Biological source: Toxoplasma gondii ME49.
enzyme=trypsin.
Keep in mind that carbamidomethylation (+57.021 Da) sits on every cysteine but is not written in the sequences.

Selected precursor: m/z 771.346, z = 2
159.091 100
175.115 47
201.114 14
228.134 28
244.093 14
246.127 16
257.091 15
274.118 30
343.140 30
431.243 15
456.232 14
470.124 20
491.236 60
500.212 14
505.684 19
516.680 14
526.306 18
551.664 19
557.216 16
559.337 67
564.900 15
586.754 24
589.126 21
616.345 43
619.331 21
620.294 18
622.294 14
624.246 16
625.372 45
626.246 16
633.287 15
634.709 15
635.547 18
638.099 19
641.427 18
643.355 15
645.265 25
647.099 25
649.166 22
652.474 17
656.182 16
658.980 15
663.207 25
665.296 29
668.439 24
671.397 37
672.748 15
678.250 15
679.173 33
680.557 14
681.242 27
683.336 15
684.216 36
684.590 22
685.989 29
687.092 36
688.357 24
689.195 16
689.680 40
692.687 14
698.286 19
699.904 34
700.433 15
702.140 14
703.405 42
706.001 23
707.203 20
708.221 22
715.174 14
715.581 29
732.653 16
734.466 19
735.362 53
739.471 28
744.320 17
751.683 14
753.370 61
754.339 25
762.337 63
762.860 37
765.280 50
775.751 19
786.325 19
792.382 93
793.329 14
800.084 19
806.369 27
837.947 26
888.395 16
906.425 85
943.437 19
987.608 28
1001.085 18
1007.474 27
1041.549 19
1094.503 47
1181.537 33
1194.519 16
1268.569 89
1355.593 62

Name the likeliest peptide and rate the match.
WSSSSTNGPFGMQR (0.99)

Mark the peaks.
y4	491.236
y6 +PF	735.362
y7 +G	792.382
y8 +N	906.425
y9 +T	1007.474
y10 +S	1094.503
y11 +S	1181.537
y12 +S	1268.569
y13 +S	1355.593
b2 +WS	274.118
b3-H2O	343.140
prec-H2O 2+	762.337
imm W	159.091